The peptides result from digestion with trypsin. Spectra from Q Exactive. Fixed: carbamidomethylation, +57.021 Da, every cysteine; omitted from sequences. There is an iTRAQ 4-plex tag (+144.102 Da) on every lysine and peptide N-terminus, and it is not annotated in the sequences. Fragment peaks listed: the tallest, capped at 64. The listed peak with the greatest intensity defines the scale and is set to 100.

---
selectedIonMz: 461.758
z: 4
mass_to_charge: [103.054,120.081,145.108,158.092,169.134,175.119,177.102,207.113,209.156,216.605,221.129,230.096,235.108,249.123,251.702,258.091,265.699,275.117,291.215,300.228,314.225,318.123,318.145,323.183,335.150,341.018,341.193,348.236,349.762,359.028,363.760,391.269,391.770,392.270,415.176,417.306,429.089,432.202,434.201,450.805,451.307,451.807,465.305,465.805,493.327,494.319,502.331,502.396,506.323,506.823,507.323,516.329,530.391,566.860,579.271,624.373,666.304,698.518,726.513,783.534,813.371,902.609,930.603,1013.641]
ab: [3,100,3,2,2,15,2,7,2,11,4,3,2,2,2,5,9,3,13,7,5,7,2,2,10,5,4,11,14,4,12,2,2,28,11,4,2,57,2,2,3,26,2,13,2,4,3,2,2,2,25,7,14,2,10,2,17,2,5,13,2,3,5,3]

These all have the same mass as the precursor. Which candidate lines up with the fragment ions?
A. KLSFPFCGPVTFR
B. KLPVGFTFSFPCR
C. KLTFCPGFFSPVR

Select B (KLPVGFTFSFPCR).

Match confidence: 0.99
Peaks accounted for: 120.081 imm. F | 432.202 y3 | 392.270 b5^2 | 507.323 b7-18^2 | 666.304 y5 | 175.119 y1 | 530.391 b2 | 465.805 b6^2 | 783.534 b5 | 363.760 b4^2 | 415.176 y3-17 | 216.605 y3^2 | 335.150 y2 | 579.271 y4 | 265.699 b2^2 | 318.123 y2-17 | 207.113 int. FS-28 | 516.329 b7^2 | 314.225 b3^2 | 258.091 int. PC | 726.513 b4 | 930.603 b6 | 417.306 b1 | 221.129 int. FT-28 | 230.096 int. PC-28 | 1013.641 b7-18 | 902.609 a6 | 145.108 cleaved tag | 502.396 a2 | 813.371 y6 | 698.518 a4 | 235.108 int. FS | 158.092 y1-17 | 624.373 b9-18^2 | 209.156 b1^2 | 249.123 int. FT